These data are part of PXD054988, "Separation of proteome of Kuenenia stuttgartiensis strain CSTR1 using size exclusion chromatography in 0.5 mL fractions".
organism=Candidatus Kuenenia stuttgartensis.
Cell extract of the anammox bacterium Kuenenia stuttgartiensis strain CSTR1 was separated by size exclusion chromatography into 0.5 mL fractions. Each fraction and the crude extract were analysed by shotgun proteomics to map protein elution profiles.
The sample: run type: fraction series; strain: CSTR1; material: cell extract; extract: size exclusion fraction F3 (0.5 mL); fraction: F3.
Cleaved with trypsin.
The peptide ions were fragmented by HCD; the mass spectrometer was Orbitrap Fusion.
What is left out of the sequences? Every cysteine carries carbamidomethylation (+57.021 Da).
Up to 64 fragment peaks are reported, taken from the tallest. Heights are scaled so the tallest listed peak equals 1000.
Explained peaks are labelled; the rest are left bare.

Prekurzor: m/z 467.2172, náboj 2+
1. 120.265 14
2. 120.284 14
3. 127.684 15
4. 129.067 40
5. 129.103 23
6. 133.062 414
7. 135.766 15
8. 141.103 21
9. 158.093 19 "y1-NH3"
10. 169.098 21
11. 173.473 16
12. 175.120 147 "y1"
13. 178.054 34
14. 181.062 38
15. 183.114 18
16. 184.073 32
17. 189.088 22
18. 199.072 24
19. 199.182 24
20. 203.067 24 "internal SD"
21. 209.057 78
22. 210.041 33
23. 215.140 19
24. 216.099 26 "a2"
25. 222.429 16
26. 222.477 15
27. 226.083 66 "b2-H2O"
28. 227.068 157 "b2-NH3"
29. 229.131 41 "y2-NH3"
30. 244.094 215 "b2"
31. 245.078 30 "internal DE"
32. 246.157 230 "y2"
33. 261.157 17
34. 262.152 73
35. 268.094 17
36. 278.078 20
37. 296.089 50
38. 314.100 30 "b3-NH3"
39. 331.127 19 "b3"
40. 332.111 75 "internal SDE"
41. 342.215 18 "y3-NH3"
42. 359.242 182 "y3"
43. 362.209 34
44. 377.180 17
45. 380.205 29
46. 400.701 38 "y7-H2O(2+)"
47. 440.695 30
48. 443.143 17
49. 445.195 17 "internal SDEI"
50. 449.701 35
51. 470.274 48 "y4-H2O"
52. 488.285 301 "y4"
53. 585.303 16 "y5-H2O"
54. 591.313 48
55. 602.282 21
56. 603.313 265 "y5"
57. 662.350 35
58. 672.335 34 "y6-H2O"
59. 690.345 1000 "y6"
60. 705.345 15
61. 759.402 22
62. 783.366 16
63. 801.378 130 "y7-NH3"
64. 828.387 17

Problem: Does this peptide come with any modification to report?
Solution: Nope.

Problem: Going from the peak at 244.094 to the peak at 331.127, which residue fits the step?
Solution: Measured gap 87.033 versus residue mass 87.032: a match to serine (S).

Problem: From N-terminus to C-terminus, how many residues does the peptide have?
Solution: 8 residues long.

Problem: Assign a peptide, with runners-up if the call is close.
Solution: DQSDEIAR - 99%

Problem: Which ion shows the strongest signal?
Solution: The signal at m/z 690.345 corresponds to y6, namely the last 6 residues (SDEIAR), charge 1+.